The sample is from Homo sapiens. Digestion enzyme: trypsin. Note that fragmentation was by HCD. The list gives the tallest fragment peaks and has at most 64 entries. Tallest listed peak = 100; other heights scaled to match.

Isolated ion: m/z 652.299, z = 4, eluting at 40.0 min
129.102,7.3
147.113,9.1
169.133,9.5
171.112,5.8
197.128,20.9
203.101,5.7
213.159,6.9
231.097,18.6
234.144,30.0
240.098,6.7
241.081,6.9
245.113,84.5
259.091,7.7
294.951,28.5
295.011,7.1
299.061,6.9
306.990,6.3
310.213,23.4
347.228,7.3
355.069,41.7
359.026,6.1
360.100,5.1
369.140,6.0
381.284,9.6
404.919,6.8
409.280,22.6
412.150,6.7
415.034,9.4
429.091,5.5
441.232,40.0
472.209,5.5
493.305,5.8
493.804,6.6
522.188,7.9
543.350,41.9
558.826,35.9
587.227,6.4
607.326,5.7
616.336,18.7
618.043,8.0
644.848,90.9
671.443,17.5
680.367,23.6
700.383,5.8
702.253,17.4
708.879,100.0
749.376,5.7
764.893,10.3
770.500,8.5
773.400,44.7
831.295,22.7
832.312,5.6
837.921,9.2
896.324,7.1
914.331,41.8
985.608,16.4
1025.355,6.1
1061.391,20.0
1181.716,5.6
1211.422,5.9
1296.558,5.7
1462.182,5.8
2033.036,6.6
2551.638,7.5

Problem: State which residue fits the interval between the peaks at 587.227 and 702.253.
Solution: Measured gap 115.026 versus residue mass 115.027: a match to aspartate (D).

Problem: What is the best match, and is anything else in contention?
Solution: IGDGEDDETEEGAGDMSQVKPVLSK (confidence 99%)

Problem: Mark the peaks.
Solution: 129.102 is y1-H2O, 147.113 is y1, 169.133 is int(PV-CO), 171.112 is b2, 197.128 is int(PV), 203.101 is int(ET-CO), 213.159 is int(VL), 231.097 is int(ET), 234.144 is y2, 241.081 is int(EE-H2O), 259.091 is int(EE), 310.213 is int(PVL), 347.228 is y3, 360.100 is int(EDD), 472.209 is b5, 493.305 is y9 2+, 493.804 is y9 2+ isotope, 543.350 is y5, 558.826 is y10 2+, 587.227 is b6, 607.326 is y11-H2O 2+, 616.336 is y11 2+, 644.848 is y12 2+, 671.443 is y6, 680.367 is y13 2+, 702.253 is b7, 708.879 is y14 2+, 764.893 is y15-NH3 2+, 773.400 is y15 2+, 831.295 is b8, 837.921 is y16 2+, 914.331 is b9-H2O, 985.608 is y9, 1061.391 is b10